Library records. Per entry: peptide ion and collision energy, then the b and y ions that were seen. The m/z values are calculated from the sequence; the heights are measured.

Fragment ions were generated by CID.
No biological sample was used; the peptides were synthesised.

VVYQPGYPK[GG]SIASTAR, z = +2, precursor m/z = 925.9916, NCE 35
347.20 = 1 y(3)
362.21 = 3 b(3)
434.24 = 5 y(4)
490.27 = 7 b(4)
505.27 = 6 y(5)
522.79 = 17 y(9)(2+)
587.32 = 1 b(5)
604.33 = 2 y(10)(2+)
618.36 = 3 y(6)
632.84 = 2 y(11)(2+)
644.34 = 2 b(6)
681.36 = 78 y(12)(2+)
705.39 = 11 y(7)
745.39 = 7 y(13)(2+)
807.40 = 23 b(7)
826.92 = 15 y(14)(2+)
876.46 = 2 y(15)(2+)
904.46 = 2 b(8)
947.53 = 2 y(8)
1044.58 = 76 y(9)
1146.59 = 2 b(9)
1207.64 = 7 y(10)
1264.66 = 7 y(11)
1346.71 = 2 b(11)
1361.72 = 100 y(12)
1417.75 = 1 b(12)
1489.78 = 2 y(13)
1652.84 = 1 y(14)

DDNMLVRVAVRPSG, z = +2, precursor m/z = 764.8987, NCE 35
260.12 = 2 y(3)
345.10 = 2 b(3)
416.23 = 1 y(4)
476.14 = 1 b(4)
515.29 = 1 y(5)
527.33 = 1 y(10)(2+)
586.33 = 4 y(6)
589.23 = 1 b(5)
635.34 = 17 b(11)(2+)
649.87 = 100 y(12)(2+)
685.40 = 4 y(7)
707.39 = 49 y(13)(2+)
727.38 = 2 b(13)(2+)
844.40 = 2 b(7)
1014.50 = 2 b(9)
1113.57 = 3 b(10)

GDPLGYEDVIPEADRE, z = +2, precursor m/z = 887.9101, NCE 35
383.19 = 2 b(4)
419.19 = 1 y(3)
440.21 = 2 b(5)
490.23 = 2 y(4)
603.28 = 6 b(6)
619.27 = 2 y(5)
716.32 = 100 y(6)
732.32 = 6 b(7)
801.89 = 38 y(14)(2+)
814.38 = 2 b(15)(2+)
829.41 = 18 y(7)
847.35 = 4 b(8)
859.40 = 7 y(15)(2+)
928.47 = 5 y(8)
946.42 = 14 b(9)
1043.50 = 7 y(9)
1059.50 = 65 b(10)
1156.55 = 1 b(11)
1172.54 = 11 y(10)
1285.59 = 2 b(12)
1335.61 = 3 y(11)
1356.63 = 2 b(13)
1392.63 = 7 y(12)

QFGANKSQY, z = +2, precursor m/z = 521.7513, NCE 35
182.08 = 100 y(1)
276.13 = 24 b(2)
310.14 = 26 y(2)
323.67 = 2 b(6)(2+)
333.16 = 6 b(3)
355.68 = 2 y(6)(2+)
367.19 = 11 b(7)(2+)
384.19 = 19 y(7)(2+)
397.17 = 20 y(3)
404.19 = 13 b(4)
431.21 = 91 b(8)(2+)
457.72 = 15 y(8)(2+)
525.27 = 2 y(4)
639.31 = 59 y(5)
646.33 = 7 b(6)
710.35 = 11 y(6)
733.36 = 9 b(7)
767.37 = 85 y(7)
861.42 = 24 b(8)
914.44 = 4 y(8)

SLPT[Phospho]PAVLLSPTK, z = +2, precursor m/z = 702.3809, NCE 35
345.21 = 1 y(3)
432.25 = 4 y(4)
545.33 = 1 y(5)
553.80 = 8 y(10)(2+)
602.32 = 100 y(11)(2+)
658.41 = 4 y(6)
925.57 = 4 y(9)
1203.64 = 3 y(11)

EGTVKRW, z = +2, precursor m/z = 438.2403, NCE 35
336.20 = 100 b(6)(2+)
345.21 = 67 y(5)(2+)
361.20 = 33 y(2)
373.72 = 78 y(6)(2+)
489.29 = 44 y(3)
588.36 = 22 y(4)
671.38 = 33 b(6)
689.41 = 22 y(5)

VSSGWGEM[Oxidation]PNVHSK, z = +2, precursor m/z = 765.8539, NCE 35
234.14 = 7 y(2)
331.16 = 3 b(4)
371.20 = 21 y(3)
470.27 = 7 y(4)
507.74 = 7 y(9)(2+)
517.24 = 24 b(5)
574.26 = 14 b(6)
584.32 = 10 y(5)
600.78 = 28 y(10)(2+)
629.29 = 34 y(11)(2+)
649.29 = 14 b(12)(2+)
672.80 = 72 y(12)(2+)
681.37 = 100 y(6)
692.80 = 14 b(13)(2+)
703.30 = 24 b(7)
716.32 = 55 y(13)(2+)
828.40 = 38 y(7)
850.34 = 24 b(8)
957.45 = 17 y(8)
1014.47 = 97 y(9)
1061.44 = 3 b(10)
1160.50 = 31 b(11)
1200.55 = 10 y(10)
1257.57 = 7 y(11)
1297.56 = 24 b(12)
1344.60 = 3 y(12)
1384.59 = 7 b(13)

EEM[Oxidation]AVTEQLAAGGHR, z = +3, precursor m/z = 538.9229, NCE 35
426.22 = 2 y(4)
469.74 = 5 y(9)(2+)
497.26 = 3 y(5)
520.27 = 100 y(10)(2+)
568.30 = 1 y(6)
569.80 = 40 y(11)(2+)
605.32 = 40 y(12)(2+)
678.84 = 5 y(13)(2+)

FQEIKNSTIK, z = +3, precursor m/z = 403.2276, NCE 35
130.60 = 2 y(2)(2+)
147.11 = 8 y(1)
260.20 = 5 y(2)
276.13 = 54 b(2)
281.66 = 3 y(5)(2+)
323.68 = 3 b(5)(2+)
345.71 = 19 y(6)(2+)
361.24 = 6 y(3)
380.70 = 2 b(6)(2+)
402.25 = 2 y(7)(2+)
424.22 = 1 b(7)(2+)
448.28 = 14 y(4)
466.77 = 100 y(8)(2+)
474.74 = 2 b(8)(2+)
518.26 = 12 b(4)
531.28 = 72 b(9)(2+)
562.32 = 50 y(5)
646.36 = 2 b(5)
690.41 = 7 y(6)
803.50 = 1 y(7)
948.48 = 2 b(8)

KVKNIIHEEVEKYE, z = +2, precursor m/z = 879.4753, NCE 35
311.12 = 3 y(2)
356.27 = 4 b(3)
439.22 = 8 y(3)
546.31 = 3 b(9)(2+)
568.26 = 6 y(4)
583.39 = 5 b(5)
595.85 = 5 b(10)(2+)
660.37 = 28 b(11)(2+)
667.33 = 5 y(5)
696.48 = 16 b(6)
701.85 = 1 y(11)(2+)
724.42 = 56 b(12)(2+)
765.89 = 13 y(12)(2+)
805.95 = 100 b(13)(2+)
815.43 = 26 y(13)(2+)
833.54 = 16 b(7)
925.41 = 7 y(7)
962.58 = 12 b(8)
1062.47 = 20 y(8)
1091.62 = 13 b(9)
1175.56 = 13 y(9)
1190.69 = 20 b(10)
1288.64 = 3 y(10)
1319.73 = 25 b(11)
1402.68 = 7 y(11)
1447.83 = 2 b(12)
1530.78 = 2 y(12)

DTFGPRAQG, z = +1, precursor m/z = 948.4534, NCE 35
528.29 = 2 y(5)
585.31 = 3 y(6)
674.33 = 5 b(6)
732.38 = 4 y(7)
745.36 = 1 b(7)
833.43 = 100 y(8)
873.42 = 5 b(8)

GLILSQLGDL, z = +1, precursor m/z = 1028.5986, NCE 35
397.28 = 12 b(4)
417.23 = 7 y(4)
484.31 = 11 b(5)
545.29 = 16 y(5)
612.37 = 40 b(6)
632.33 = 29 y(6)
725.46 = 94 b(7)
745.41 = 25 y(7)
782.48 = 32 b(8)
858.49 = 13 y(8)
897.50 = 100 b(9)

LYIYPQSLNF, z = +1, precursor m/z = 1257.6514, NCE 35
480.25 = 1 y(4)
553.30 = 2 b(4)
650.35 = 1 b(5)
705.36 = 100 y(6)
778.41 = 5 b(6)
865.45 = 9 b(7)
868.42 = 41 y(7)
978.53 = 24 b(8)
981.50 = 8 y(8)
1092.57 = 14 b(9)